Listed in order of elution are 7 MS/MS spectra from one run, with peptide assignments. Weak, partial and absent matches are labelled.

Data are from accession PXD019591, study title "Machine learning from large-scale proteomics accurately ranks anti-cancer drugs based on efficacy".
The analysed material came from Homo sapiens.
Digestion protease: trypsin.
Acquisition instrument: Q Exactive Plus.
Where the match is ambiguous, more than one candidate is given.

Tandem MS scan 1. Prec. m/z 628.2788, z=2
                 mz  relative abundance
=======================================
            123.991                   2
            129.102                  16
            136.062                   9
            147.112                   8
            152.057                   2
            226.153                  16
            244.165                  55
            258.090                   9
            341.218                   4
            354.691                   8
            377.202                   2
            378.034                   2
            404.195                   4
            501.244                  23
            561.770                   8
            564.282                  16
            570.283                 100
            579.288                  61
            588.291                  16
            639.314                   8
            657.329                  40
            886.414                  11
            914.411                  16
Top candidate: RSLSGSS(+79.97)PC(+57.02)PK [60%] / RSLS(+79.97)GSSPC(+57.02)PK [10%] / RSLSGS(+79.97)SPC(+57.02)PK [10%] / RS(+79.97)LSGSSPC(+57.02)PK [10%]
These differ only in where the modification sits.
Matched peaks, taking the likeliest candidate: y(1) = 147.112 | y(2) = 244.165 | y(3) = 404.195 | y(4) = 501.244 | y(1)-H2O = 129.102 | y(2)-H2O = 226.153 | b(7)-H3PO4 = 657.329 | b(9)-H3PO4 = 914.411 | p-H3PO4²⁺ = 579.288 | int. PC(+57.02) = 258.090

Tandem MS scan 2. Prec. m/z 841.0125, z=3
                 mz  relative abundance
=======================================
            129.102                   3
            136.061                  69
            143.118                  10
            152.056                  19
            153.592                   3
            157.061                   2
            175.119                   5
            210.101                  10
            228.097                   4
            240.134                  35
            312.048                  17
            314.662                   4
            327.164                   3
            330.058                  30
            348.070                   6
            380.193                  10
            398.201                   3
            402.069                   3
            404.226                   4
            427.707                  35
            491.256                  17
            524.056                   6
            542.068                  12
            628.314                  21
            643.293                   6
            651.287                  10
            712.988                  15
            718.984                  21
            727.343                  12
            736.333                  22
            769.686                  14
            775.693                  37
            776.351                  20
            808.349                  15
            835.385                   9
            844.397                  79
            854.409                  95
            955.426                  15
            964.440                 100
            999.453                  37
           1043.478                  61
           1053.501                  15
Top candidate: GLS(+79.97)SAGGGS(+79.97)PHREDAQPEHSASAR [80%] / GLSS(+79.97)AGGGS(+79.97)PHREDAQPEHSASAR [5%]
These differ only in where the modification sits.
Matched peaks, taking the likeliest candidate: y(1) = 175.119 | y(4) = 404.226 | y(5) = 491.256 | y(6) = 628.314 | y(6)²⁺ = 314.662 | y(8) = 854.409 | y(8)²⁺ = 427.707 | y(10) = 1053.501 | y(13)²⁺ = 727.343 | y(15)²⁺ = 844.397 | y(15)-H2O²⁺ = 835.385 | y(19)-H3PO4²⁺ = 964.440 | y(21)-H3PO4²⁺ = 1043.478 | b(3)-H3PO4 = 240.134 | b(4)-H3PO4 = 327.164 | b(5)-H3PO4 = 398.201 | a(2) = 143.118 | p-H3PO4³⁺ = 808.349

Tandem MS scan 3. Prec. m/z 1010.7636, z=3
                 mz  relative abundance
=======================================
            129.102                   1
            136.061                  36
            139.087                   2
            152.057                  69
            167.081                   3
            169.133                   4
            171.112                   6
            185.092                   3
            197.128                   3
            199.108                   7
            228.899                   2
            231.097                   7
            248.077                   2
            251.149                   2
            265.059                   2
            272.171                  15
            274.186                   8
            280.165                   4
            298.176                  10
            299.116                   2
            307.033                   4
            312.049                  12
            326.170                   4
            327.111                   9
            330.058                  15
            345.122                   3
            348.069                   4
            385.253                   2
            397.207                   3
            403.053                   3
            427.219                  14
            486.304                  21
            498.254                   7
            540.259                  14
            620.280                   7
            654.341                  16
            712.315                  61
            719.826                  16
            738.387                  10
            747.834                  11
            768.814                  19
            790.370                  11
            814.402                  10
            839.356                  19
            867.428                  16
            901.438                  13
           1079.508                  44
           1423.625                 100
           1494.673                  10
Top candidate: TPVEAGVSQS(+79.97)DAENAAPSC(+57.02)PDEHDTLPR [55%] / TPVEAGVS(+79.97)QSDAENAAPSC(+57.02)PDEHDTLPR [45%]
These differ only in where the modification sits.
Matched peaks, taking the likeliest candidate: y(2) = 272.171 | y(3) = 385.253 | y(4) = 486.304 | y(6) = 738.387 | y(7) = 867.428 | y(9) = 1079.508 | y(9)²⁺ = 540.259 | y(10)²⁺ = 620.280 | y(12) = 1423.625 | y(12)²⁺ = 712.315 | y(13) = 1494.673 | y(13)²⁺ = 747.834 | b(2) = 199.108 | b(3) = 298.176 | b(4) = 427.219 | b(5) = 498.254 | b(7) = 654.341 | b(3)-H2O = 280.165 | a(2) = 171.112 | int. PS-H2O = 167.081 | int. PV-CO = 169.133 | int. PS = 185.092 | int. PV = 197.128 | int. PVE = 326.170 | int. PSC(+57.02)-H2O = 327.111 | int. PSC(+57.02) = 345.122 | int. PVEA = 397.207

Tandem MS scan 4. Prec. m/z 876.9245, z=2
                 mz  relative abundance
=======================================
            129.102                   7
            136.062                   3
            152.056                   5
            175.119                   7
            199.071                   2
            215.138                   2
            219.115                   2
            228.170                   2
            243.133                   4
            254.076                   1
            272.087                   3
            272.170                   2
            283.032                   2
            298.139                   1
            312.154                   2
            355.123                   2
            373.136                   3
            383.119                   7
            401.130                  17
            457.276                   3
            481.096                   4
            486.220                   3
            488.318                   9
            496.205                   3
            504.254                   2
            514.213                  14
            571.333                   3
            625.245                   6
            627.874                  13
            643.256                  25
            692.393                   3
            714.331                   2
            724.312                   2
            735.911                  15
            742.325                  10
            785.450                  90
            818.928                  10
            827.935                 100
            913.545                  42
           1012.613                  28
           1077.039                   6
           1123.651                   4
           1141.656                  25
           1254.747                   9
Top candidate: S(+79.97)DSELEVKPAESLLR [99%]
Elemental formula: C71H122N19O30P | Order not fixed by the main ion series: S1-D2, P9-E11, S12-L14
Matched peaks: y(1) = 175.119 | y(4) = 488.318 | y(7) = 785.450 | y(8) = 913.545 | y(8)²⁺ = 457.276 | y(9) = 1012.613 | y(10) = 1141.656 | y(10)²⁺ = 571.333 | y(11) = 1254.747 | y(11)²⁺ = 627.874 | y(12)²⁺ = 692.393 | y(13)²⁺ = 735.911 | b(2) = 283.032 | y(10)-H2O = 1123.651 | b(3)-H3PO4 = 272.087 | b(4)-H3PO4 = 401.130 | b(4)-H2O = 481.096 | b(5)-H3PO4 = 514.213 | b(6)-H3PO4 = 643.256 | b(7)-H3PO4 = 742.325 | p-H3PO4²⁺ = 827.935 | int. EL-CO = 215.138 | int. VK = 228.170 | int. EL = 243.133 | int. PAE = 298.139

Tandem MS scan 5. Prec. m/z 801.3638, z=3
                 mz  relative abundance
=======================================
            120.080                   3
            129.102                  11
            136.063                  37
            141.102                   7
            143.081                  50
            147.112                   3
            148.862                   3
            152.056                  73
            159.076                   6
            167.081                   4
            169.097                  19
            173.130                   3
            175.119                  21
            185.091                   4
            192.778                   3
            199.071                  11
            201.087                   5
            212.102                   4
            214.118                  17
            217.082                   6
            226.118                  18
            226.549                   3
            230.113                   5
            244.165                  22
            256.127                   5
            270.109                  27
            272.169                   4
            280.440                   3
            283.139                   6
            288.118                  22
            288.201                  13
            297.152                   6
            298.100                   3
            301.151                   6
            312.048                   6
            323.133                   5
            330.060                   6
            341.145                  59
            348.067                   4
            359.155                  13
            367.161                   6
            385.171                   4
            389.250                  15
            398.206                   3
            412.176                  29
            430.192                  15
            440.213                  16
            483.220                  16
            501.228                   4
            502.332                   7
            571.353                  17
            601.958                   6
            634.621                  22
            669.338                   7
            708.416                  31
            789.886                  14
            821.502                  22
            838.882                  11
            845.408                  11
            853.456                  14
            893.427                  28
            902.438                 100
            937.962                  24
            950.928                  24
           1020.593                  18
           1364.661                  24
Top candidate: AAASEAPQDVTY(+79.97)AQLHS(+79.97)LTLR [75%] / AAASEAPQDVT(+79.97)YAQLHS(+79.97)LTLR [20%]
These differ only in where the modification sits.
Matched peaks, taking the likeliest candidate: y(1) = 175.119 | y(2) = 288.201 | y(3) = 389.250 | y(4) = 502.332 | y(5) = 669.338 | y(13)²⁺ = 838.882 | b(2) = 143.081 | b(3) = 214.118 | b(4) = 301.151 | b(5) = 430.192 | b(6) = 501.228 | y(5)-H3PO4 = 571.353 | y(6)-H3PO4 = 708.416 | y(7)-H3PO4 = 821.502 | y(7)-NH3 = 902.438 | y(9)-H3PO4 = 1020.593 | y(11)-H3PO4 = 1364.661 | y(13)-H3PO4²⁺ = 789.886 | y(16)-H3PO4²⁺ = 937.962 | b(4)-H2O = 283.139 | b(5)-H2O = 412.176 | b(6)-H2O = 483.220 | int. AP-CO = 141.102 | int. AS = 159.076 | int. AP = 169.097 | int. SE-H2O = 199.071 | int. EA = 201.087 | int. AAS-H2O = 212.102 | int. SE = 217.082 | int. PQ = 226.118 | int. AAS = 230.113 | int. ASE-H2O = 270.109 | int. ASE = 288.118 | int. APQ = 297.152 | int. PQD = 341.145 | int. AASE = 359.155 | int. SEAP = 385.171 | int. PQDV = 440.213

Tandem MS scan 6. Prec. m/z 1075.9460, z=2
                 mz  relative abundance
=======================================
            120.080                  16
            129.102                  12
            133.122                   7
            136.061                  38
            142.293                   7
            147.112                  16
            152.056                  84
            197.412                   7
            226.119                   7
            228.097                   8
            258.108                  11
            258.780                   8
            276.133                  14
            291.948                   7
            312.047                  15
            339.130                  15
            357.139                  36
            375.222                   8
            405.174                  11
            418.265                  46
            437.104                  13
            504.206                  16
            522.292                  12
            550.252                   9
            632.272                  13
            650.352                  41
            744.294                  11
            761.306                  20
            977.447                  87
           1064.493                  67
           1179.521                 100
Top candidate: S(+79.97)ASEFQELDSPDDTMGTIK [60%] / SAS(+79.97)EFQELDSPDDTMGTIK [40%]
These differ only in where the modification sits.
Matched peaks, taking the likeliest candidate: y(1) = 147.112 | y(4) = 418.265 | y(6) = 650.352 | y(9) = 977.447 | y(10) = 1064.493 | y(11) = 1179.521 | y(1)-H2O = 129.102 | b(3)-H3PO4 = 228.097 | b(4)-H3PO4 = 357.139 | b(4)-H2O = 437.104 | b(5)-H3PO4 = 504.206 | b(6)-H3PO4 = 632.272 | b(7)-H3PO4 = 761.306 | int. QE = 258.108 | int. FQ = 276.133 | int. EFQ = 405.174 | F immonium = 120.080

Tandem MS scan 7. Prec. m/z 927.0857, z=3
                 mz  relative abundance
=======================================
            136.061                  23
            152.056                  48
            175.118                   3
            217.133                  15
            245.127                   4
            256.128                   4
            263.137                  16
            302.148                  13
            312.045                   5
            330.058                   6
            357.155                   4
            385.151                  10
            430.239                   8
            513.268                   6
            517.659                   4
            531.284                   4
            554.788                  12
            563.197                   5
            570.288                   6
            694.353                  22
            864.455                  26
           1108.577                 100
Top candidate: S(+79.97)VSSVAGMGMDPSTAGGVPFGLYTPASR [35%] / SVS(+79.97)SVAGMGMDPSTAGGVPFGLYTPASR [25%] / SVSS(+79.97)VAGMGMDPSTAGGVPFGLYTPASR [25%]
These differ only in where the modification sits.
Matched peaks, taking the likeliest candidate: y(1) = 175.118 | y(4) = 430.239 | y(5) = 531.284 | y(6) = 694.353 | y(8) = 864.455 | y(10) = 1108.577 | y(10)²⁺ = 554.788 | y(2)-NH3 = 245.127 | b(3)-H3PO4 = 256.128 | b(6)-H3PO4 = 513.268 | b(7)-H3PO4 = 570.288 | int. PFG = 302.148